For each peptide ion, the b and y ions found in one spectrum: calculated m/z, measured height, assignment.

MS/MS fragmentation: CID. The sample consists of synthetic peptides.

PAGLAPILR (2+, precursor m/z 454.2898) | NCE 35
810.520 ... 270 <y8> / 739.482 ... 999 <y7> / 733.461 ... 30 <b8> / 682.461 ... 100 <y6> / 620.377 ... 10 <b7>
569.377 ... 869 <y5> / 507.293 ... 10 <b6> / 498.340 ... 859 <y4> / 410.240 ... 480 <b5> / 401.287 ... 20 <y3>
370.245 ... 20 <y7++> / 341.734 ... 10 <y6++> / 339.203 ... 310 <b4> / 288.203 ... 20 <y2> / 285.192 ... 10 <y5++>
226.119 ... 230 <b3> / 175.119 ... 40 <y1> / 169.097 ... 230 <b2>

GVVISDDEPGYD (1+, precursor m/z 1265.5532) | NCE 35
1132.516 ... 999 <b11> / 1109.463 ... 60 <y10> / 1010.395 ... 130 <y9> / 969.452 ... 80 <b10> / 912.431 ... 30 <b9>
897.311 ... 160 <y8> / 815.378 ... 679 <b8> / 810.279 ... 30 <y7> / 695.252 ... 20 <y6> / 686.336 ... 50 <b7>
580.225 ... 50 <y5> / 571.309 ... 30 <b6> / 451.182 ... 300 <y4>

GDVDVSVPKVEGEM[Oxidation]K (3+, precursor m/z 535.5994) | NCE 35
716.871 ... 519 <y13++> / 708.323 ... 20 <y6> / 672.320 ... 30 <b7> / 667.337 ... 999 <y12++> / 609.824 ... 220 <y11++>
573.251 ... 30 <b6> / 560.289 ... 999 <y10++> / 516.773 ... 170 <y9++> / 486.219 ... 230 <b5> / 480.212 ... 10 <y4>
467.239 ... 190 <y8++> / 387.151 ... 60 <b4> / 272.124 ... 60 <b3> / 173.056 ... 20 <b2>

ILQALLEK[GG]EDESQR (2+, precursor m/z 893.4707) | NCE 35
1611.822 ... 50 <b13> / 1559.766 ... 30 <y12> / 1483.764 ... 30 <b12> / 1431.707 ... 190 <y11> / 1396.732 ... 150 <b11>
1360.670 ... 260 <y10> / 1267.689 ... 170 <b10> / 1247.586 ... 849 <y9> / 1152.662 ... 120 <b9> / 1134.502 ... 999 <y8>
1023.620 ... 200 <b8> / 1005.460 ... 809 <y7> / 836.929 ... 559 <y13++> / 781.482 ... 240 <b7> / 780.387 ... 210 <y12++>
763.322 ... 779 <y6> / 716.357 ... 70 <y11++> / 680.839 ... 40 <y10++> / 652.439 ... 210 <b6> / 634.279 ... 460 <y5>
624.297 ... 70 <y9++> / 567.755 ... 20 <y8++> / 539.355 ... 260 <b5> / 519.252 ... 400 <y4> / 512.313 ... 40 <b8++>
503.233 ... 10 <y7++> / 426.271 ... 190 <b4> / 390.210 ... 330 <y3> / 355.234 ... 120 <b3> / 303.178 ... 50 <y2>

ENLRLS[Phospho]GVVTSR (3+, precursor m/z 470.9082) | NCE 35
949.450 ... 10 <b8> / 850.382 ... 30 <b7> / 793.360 ... 30 <b6> / 785.355 ... 10 <y7> / 641.337 ... 30 <y11++>
626.362 ... 10 <b5> / 618.357 ... 30 <y6> / 584.316 ... 110 <y10++> / 575.287 ... 20 <b10++> / 561.336 ... 20 <y5>
527.774 ... 130 <y9++> / 524.763 ... 10 <b9++> / 513.278 ... 20 <b4> / 462.267 ... 999 <y4> / 449.723 ... 260 <y8++>
425.695 ... 50 <b7++> / 397.184 ... 60 <b6++> / 393.181 ... 60 <y7++> / 363.199 ... 350 <y3> / 357.177 ... 80 <b3>
313.685 ... 20 <b5++> / 281.171 ... 20 <y5++> / 262.151 ... 70 <y2> / 257.143 ... 10 <b4++> / 244.093 ... 70 <b2>
231.637 ... 160 <y4++> / 182.103 ... 10 <y3++> / 175.119 ... 80 <y1>

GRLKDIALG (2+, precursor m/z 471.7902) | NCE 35
754.457 ... 702 <b7> / 729.451 ... 27 <y7> / 683.420 ... 486 <b6> / 570.336 ... 513 <b5> / 455.309 ... 243 <b4>
443.279 ... 108 <y8++> / 434.274 ... 999 <b8++> / 377.732 ... 459 <b7++> / 373.245 ... 108 <y4> / 342.214 ... 324 <b6++>
327.214 ... 54 <b3> / 260.160 ... 54 <y3> / 214.130 ... 54 <b2> / 189.123 ... 270 <y2>

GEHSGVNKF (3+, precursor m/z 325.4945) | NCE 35
567.252 ... 16 <b6> / 507.293 ... 32 <y4> / 468.184 ... 63 <b5> / 459.227 ... 127 <y8++> / 411.162 ... 32 <b4>
408.224 ... 999 <y3> / 405.199 ... 111 <b8++> / 394.706 ... 190 <y7++> / 326.177 ... 190 <y6++> / 294.181 ... 16 <y2>
284.130 ... 270 <b6++> / 254.150 ... 95 <y4++> / 204.616 ... 48 <y3++> / 187.071 ... 32 <b2> / 166.086 ... 95 <y1>